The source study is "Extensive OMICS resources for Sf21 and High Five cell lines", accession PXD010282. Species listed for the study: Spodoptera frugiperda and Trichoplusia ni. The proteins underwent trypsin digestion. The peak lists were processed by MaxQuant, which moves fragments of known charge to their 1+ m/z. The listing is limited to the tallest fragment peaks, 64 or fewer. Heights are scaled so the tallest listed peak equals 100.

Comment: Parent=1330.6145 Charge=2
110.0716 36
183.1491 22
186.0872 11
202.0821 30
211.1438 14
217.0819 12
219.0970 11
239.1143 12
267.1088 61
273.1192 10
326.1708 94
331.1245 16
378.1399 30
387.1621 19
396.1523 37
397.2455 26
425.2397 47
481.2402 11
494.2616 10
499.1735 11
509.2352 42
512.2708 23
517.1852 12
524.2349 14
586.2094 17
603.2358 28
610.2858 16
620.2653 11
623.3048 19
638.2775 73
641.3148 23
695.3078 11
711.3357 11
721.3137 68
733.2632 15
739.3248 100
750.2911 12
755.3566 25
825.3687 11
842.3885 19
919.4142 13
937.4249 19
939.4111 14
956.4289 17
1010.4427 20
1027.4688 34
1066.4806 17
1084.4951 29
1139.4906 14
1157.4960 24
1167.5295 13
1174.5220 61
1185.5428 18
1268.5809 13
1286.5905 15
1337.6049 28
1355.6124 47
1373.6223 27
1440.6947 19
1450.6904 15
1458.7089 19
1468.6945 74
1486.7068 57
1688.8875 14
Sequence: HEELETPTFTTSIPIDVSENSNAE (99%)
Molecular formula: C113H174N28O46 | Matched intensity: 78% | Backbone bonds with an ion: 13 of 23 | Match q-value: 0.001 | Measured neutral mass: 2659.214 Da | Order not fixed by the main ion series: H1-E2, P7-T8, P14-V17, S18-N22, A23-E24
Identified fragments: 219.0970 = y2; 750.2911 = y7; 1174.5220 = y11; 267.1088 = b2; 396.1523 = b3; 509.2352 = b4; 638.2775 = b5; 739.3248 = b6; 937.4249 = b8; 1084.4951 = b9; 1185.5428 = b10; 1286.5905 = b11; 1373.6223 = b12; 1486.7068 = b13; 517.1852 = y5-NH3; 733.2632 = y7-NH3; 1157.4960 = y11-NH3; 378.1399 = b3-H2O; 620.2653 = b5-H2O; 721.3137 = b6-H2O; 919.4142 = b8-H2O; 1066.4806 = b9-H2O; 1167.5295 = b10-H2O; 1268.5809 = b11-H2O; 1355.6124 = b12-H2O; 1468.6945 = b13-H2O; 239.1143 = a2; 481.2402 = a4; 610.2858 = a5; 711.3357 = a6; 1458.7089 = a13; 183.1491 = int IP-CO; 186.0872 = int NA; 202.0821 = int NS; 211.1438 = int IP; 217.0819 = int SE; 273.1192 = int SNA; 326.1708 = int PID; 331.1245 = int SEN; 387.1621 = int NSNA; 425.2397 = int PIDV; 512.2708 = int PIDVS; 641.3148 = int PIDVSE; 110.0716 = imm H